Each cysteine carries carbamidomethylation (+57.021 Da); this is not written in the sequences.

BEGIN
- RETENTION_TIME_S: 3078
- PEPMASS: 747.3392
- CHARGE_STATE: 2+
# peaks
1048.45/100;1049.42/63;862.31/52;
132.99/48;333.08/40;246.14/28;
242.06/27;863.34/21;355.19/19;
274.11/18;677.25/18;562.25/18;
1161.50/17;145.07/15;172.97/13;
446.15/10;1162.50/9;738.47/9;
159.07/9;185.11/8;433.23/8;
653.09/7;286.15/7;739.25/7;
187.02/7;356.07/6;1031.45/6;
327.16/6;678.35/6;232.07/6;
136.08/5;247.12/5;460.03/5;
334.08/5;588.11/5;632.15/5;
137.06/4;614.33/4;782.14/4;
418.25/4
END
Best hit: TACIWNADEFTR(+10.01) (99%)
Chemical formula: C58[13C]6H94N14[15N]4O21S; Calculated monoisotopic mass: 1492.6644 Da; Error: -0.4 ppm; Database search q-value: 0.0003; Organism: Saccharomyces cerevisiae; Order not shown by the fragments: T1-A2, N6-A7
Fragment annotation:
ion	m/z
a2	145.07
Imm-W	159.07
b2	172.97
y1	185.11
y2	286.15
b3	333.08
a4	418.25
y3	433.23
b4	446.15
y4	562.25
b5-H2O	614.33
b5	632.15
y5	677.25
y5 isotope	678.35
parent-H2O 2+	738.47
y7	862.31
y7 isotope	863.34
y8-NH3	1031.45
y8	1048.45
y8 isotope	1049.42
y9	1161.50
y9 isotope	1162.50

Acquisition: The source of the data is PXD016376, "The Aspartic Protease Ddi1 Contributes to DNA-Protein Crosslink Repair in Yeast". Sample origin: Saccharomyces cerevisiae. The study asks whether the conserved aspartic protease Ddi1 helps repair DNA-protein crosslinks in budding yeast. Chromatin from yeast lacking WSS1 and DDI1, complemented with either wild-type DDI1 or the protease-dead ddi1-D220A and treated with hydroxyurea, was compared by SILAC proteomics. Experimental condition: material: chromatin fraction. Enzyme used for proteolysis: trypsin. Fragmentation was carried out by HCD, with Orbitrap Fusion as the instrument. MS2 resolution: low (0.5 m/z tolerance).